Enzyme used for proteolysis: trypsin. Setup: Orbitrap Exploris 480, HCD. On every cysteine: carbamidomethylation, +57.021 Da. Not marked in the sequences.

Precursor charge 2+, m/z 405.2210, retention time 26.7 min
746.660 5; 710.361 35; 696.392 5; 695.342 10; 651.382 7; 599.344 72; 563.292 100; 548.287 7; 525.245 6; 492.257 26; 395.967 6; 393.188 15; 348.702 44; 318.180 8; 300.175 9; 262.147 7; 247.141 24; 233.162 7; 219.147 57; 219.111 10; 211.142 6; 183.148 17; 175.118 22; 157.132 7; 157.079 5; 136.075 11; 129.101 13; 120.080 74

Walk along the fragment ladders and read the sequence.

Precursor: m/z 405.2210; charge: 2+; neutral mass: 808.427 Da.

Start at 19.018 (water plus a proton) and follow the y series from the C-terminus:
y1 175.118: +156.100 = R
y2 262.147: +87.029 = S
y3 393.188: +131.041 = M
y4 492.257: +99.069 = V
y5 563.292: +71.035 = A
y6 710.361: +147.069 = F
Interval from the last y ion to the full peptide (MH+): 99.07 = V

b series, reading in from the N-terminus, initial value a proton (1.007):
b2 247.141: +246.134 = possibly F + V
b3 318.180: +71.039 = A
b5 548.287: +230.107 = possibly E + T, or M + V
MH+ - H2O - last b ion: 243.14 = possibly D + K, or R + S

The matched peptide is VFAVMSR, calculated mass 808.427 Da.

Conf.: firm
Identified fragments:
120.080 → Imm-F
175.118 → y1
219.111 → internal-FA
219.147 → a2
247.141 → b2
262.147 → y2
318.180 → b3
393.188 → y3
492.257 → y4
548.287 → b5
563.292 → y5
710.361 → y6